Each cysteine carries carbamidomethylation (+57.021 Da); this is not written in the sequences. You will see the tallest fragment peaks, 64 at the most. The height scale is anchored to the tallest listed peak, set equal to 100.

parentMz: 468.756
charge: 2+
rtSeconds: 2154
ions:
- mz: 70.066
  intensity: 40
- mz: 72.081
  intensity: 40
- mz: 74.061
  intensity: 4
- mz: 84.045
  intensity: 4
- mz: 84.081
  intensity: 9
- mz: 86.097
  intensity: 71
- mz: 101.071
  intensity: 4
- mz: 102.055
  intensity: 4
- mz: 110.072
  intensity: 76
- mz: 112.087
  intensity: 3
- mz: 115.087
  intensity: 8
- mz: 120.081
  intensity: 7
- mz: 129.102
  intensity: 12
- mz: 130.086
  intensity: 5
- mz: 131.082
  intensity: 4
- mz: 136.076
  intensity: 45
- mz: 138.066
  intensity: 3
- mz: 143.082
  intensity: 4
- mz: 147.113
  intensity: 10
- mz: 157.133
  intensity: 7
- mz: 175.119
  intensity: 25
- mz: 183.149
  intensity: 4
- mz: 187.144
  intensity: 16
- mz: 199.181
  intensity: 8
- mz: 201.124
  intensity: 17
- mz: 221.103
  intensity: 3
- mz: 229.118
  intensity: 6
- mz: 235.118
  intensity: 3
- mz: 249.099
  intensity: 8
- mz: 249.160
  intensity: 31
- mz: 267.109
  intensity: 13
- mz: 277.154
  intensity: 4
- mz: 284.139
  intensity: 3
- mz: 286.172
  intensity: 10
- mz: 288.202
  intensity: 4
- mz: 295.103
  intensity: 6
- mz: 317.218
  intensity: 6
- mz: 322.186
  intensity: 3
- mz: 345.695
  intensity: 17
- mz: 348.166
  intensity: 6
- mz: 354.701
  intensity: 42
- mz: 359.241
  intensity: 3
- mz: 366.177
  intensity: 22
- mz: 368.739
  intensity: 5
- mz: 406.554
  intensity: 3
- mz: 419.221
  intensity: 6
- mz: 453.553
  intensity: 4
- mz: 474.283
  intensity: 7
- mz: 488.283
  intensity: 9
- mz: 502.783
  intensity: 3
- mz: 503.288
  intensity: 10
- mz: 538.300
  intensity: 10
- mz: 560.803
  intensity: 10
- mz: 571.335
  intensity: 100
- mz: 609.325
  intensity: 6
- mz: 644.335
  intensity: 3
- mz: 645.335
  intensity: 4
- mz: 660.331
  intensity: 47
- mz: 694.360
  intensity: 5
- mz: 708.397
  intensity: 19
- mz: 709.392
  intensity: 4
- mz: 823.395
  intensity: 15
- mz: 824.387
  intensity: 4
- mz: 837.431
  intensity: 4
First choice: VEHPWLR
Certainty: fairly high
Also possible: VEHPWIR (very low)
Calculated mass: 935.4977 Da
Explained intensity: 59%
Bond coverage: 6 of 6
Measured neutral mass: 935.497 Da
Residues the ladder does not order: none
Marked peaks for the first candidate:
| m/z | ion |
|---|---|
| 70.066 | P immonium |
| 72.081 | V immonium |
| 84.045 | E-H2O immonium |
| 86.097 | L/I immonium |
| 102.055 | E immonium |
| 110.072 | H immonium |
| 112.087 | R-NH3 immonium |
| 175.119 | y1 |
| 201.124 | a2 |
| 229.118 | b2 |
| 235.118 | internal-HP |
| 249.099 | internal-EH-H2O |
| 267.109 | internal-EH |
| 284.139 | internal-PW |
| 286.172 | y4 2+ |
| 288.202 | y2 |
| 348.166 | b3-H2O |
| 354.701 | y5 2+ |
| 366.177 | b3 |
| 419.221 | y6 2+ |
| 474.283 | y3 |
| 571.335 | y4 |
| 708.397 | y5 |
| 837.431 | y6 |

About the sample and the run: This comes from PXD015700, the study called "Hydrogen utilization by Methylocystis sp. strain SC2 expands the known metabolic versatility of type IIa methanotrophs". organism=Methylocystis hydrogenophila. Conditions of this sample: strain: SC2; material: cells. Digestion protease: trypsin. Data acquired on Q Exactive.